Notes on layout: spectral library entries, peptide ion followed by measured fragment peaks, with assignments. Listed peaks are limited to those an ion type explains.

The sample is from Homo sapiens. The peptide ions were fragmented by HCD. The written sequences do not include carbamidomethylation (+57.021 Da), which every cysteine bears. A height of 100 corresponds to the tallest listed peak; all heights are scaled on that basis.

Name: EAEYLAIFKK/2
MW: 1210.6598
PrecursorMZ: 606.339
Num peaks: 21
120.081 37 Imm-F
129.103 100 y1-H2O+
130.087 24 y1-NH3+
136.076 66 Imm-Y
147.113 31 y1+
173.092 17 a2+
183.077 19 b2-H2O+
201.086 5 b2+
257.197 5 y2-H2O+
275.208 14 y2+
298.212 3 internal-LAI
312.120 15 b3-H2O+
330.129 4 b3+
332.197 7 internal-AIF
422.278 26 y3+
475.184 15 b4-H2O+
535.364 5 y4+
588.267 6 b5-H2O+
719.483 20 y6+
882.545 4 y7+
1011.578 4 y8+
P(correct): 99%

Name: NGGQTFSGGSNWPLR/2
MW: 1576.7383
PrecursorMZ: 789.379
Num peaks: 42
120.081 4 Imm-F
144.077 3 a2+
172.072 20 b2+
175.120 20 y1+
186.087 4 internal-GQ
207.113 3 internal-FS-CO
212.067 8 b3-NH3+
229.094 16 b3+
235.109 3 internal-FS
243.110 5 internal-GGQ
269.125 3 internal-GQT-H2O
287.136 2 internal-GQT
288.203 3 y2+
339.141 5 b4-H2O+
340.126 8 b4-NH3+
344.157 3 internal-GGQT
357.152 12 b4+
368.230 6 y3-NH3+
385.257 43 y3+
440.190 8 b5-H2O+
441.175 8 b5-NH3+
458.201 6 b5+
571.337 12 y4+
588.248 4 b6-NH3+
602.305 3 y11-H2O++
666.335 4 y12-H2O++
675.282 3 b7-NH3+
685.380 6 y5+
772.420 7 y6+
780.372 2 prec-H2O++
829.436 16 y7+
869.432 3 y8-NH3+
886.456 57 y8+
973.489 100 y9+
1102.546 3 y10-H2O+
1103.545 3 y10-H2O+ isotope
1120.558 63 y10+
1203.600 4 y11-H2O+
1221.605 57 y11+
1332.641 3 y12-NH3+
1349.653 4 y12+
1406.689 3 y13+
P(correct): 99%